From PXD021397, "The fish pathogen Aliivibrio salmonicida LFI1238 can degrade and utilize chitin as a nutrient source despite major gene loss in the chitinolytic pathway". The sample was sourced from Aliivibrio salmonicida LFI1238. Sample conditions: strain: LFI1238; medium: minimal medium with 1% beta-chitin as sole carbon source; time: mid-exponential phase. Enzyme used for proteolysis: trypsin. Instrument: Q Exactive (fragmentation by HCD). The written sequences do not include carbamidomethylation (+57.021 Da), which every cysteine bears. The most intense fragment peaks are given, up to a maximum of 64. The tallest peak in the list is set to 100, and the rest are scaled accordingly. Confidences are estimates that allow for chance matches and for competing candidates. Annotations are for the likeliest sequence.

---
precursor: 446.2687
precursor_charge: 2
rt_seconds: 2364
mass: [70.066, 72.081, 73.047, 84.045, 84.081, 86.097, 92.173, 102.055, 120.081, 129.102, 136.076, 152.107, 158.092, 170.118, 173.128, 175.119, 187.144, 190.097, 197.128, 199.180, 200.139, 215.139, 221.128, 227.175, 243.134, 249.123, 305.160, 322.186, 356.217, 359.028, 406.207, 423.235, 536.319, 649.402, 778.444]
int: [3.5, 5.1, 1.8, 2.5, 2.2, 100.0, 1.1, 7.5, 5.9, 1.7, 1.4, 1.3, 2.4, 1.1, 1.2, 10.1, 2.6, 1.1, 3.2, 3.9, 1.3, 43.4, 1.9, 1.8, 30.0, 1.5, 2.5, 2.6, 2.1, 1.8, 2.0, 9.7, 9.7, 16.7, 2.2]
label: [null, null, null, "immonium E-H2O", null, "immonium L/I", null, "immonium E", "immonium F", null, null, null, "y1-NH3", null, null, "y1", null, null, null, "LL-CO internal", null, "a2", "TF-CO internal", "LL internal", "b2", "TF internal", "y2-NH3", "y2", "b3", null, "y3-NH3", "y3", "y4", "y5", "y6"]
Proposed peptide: LELLTFR, confident
PTMs: none
Theoretical neutral mass: 890.5226 Da
Precursor error: +0.3 ppm
Explained intensity: 89%
Protein match: Chemotaxis protein methyltransferase CheV (cheV, B6EJH0)
Organism: Aliivibrio salmonicida
Precursor neutral mass: 890.523 Da